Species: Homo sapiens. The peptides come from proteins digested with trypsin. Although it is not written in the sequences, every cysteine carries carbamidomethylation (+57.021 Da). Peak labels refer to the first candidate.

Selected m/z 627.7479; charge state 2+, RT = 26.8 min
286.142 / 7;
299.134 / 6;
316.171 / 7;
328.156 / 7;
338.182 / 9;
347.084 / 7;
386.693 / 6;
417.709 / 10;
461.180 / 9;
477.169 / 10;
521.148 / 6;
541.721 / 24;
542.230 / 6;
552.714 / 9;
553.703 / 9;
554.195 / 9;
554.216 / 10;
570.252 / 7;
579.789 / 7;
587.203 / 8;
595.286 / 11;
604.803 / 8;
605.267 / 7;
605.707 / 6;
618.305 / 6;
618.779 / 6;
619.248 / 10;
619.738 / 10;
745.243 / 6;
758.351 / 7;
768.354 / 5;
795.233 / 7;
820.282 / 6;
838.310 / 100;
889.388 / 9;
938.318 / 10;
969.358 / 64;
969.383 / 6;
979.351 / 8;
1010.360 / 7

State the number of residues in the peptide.
The peptide has 9 residues.

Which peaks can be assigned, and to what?
ion	m/z
y2 +YR	338.182
y4 +EQ	595.286
y5 +Y(ph)	838.310
y6 +M	969.358
y7^2 +L	541.721
b3 +DGL	286.142

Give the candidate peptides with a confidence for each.
DGLMY(ph)EQYR
Probability: 0.98

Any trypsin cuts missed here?
There are none.

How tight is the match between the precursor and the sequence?
The m/z should be 627.7467 in theory, so the error is +2.0 ppm.